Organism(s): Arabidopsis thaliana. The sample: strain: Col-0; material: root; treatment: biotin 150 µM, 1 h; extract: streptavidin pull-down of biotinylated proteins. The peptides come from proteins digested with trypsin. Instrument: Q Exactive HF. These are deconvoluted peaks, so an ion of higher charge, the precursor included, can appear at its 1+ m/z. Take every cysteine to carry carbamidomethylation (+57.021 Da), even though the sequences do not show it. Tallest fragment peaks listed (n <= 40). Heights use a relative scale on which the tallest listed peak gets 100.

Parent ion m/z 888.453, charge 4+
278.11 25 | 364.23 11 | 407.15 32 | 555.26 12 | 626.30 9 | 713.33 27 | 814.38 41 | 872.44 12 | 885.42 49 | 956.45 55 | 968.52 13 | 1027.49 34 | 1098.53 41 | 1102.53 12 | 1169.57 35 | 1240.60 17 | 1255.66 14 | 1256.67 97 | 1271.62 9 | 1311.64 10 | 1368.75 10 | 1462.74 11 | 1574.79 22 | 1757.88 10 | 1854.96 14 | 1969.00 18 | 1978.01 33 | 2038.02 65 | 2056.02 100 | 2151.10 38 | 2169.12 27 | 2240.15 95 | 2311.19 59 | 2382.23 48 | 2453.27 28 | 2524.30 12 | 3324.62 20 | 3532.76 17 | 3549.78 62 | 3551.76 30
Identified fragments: 364.23 (b3), 555.26 (y5), 626.30 (y6), 713.33 (y7), 814.38 (y8), 885.42 (y9), 956.45 (y10), 968.52 (b8), 1027.49 (y11), 1098.53 (y12), 1169.57 (y13), 1240.60 (y14), 1271.62 (b11), 1311.64 (y15), 1854.96 (b17), 1969.00 (b18), 1978.01 (y22), 2038.02 (b19-H2O), 2056.02 (b19), 2151.10 (b20-H2O), 2169.12 (b20), 2240.15 (b21), 2311.19 (b22), 2382.23 (b23), 2453.27 (b24), 2524.30 (b25), 3324.62 (y34)
Suggested sequence: LLHTFENISSESSKPAINSIAAAAAAAATSAGHADR
Posterior probability: 99%
Formula: C151H244N46O53; Calculated mass: 3549.7812 Da; Explained intensity: 72%; Bonds covered: 20 of 35; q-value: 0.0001; Residues whose order the peaks leave open: T4-I8, S9-E11, S12-K14, P15-I17, G32-R36